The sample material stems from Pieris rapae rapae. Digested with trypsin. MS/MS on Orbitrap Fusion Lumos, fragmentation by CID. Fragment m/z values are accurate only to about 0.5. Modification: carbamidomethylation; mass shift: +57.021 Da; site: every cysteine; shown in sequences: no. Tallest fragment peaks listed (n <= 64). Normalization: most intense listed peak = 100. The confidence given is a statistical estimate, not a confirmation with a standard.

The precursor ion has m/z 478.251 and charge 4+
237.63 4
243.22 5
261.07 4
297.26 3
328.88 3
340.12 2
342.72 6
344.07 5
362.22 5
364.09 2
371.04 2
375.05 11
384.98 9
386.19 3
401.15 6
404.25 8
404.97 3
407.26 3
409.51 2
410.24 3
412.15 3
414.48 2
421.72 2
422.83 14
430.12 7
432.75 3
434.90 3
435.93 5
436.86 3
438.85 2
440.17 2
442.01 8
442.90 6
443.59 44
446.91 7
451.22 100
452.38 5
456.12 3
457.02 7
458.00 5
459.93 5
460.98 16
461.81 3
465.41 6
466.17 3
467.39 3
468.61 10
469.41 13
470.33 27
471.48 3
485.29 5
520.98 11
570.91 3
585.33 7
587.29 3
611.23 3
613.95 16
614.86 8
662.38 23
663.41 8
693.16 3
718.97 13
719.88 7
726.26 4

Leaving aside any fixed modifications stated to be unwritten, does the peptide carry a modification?
Nope.

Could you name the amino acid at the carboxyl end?
The residue is lysine (K).

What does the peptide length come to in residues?
A total of 16 residues.

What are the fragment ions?
261.07 (y2 +NK), 375.05 (y3 +N), 587.29 (y5 +IV), 520.98 (y9(2+)), 443.59 (y12(3+) +TGE), 662.38 (b11(2+)), 442.01 (b11(3+)), 718.97 (b12(2+) +I), 613.95 (y11(2+) or b10(2+))

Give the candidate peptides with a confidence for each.
#1 KFFCTGEVKEPIVNNK	very strong

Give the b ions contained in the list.
b11 and b12.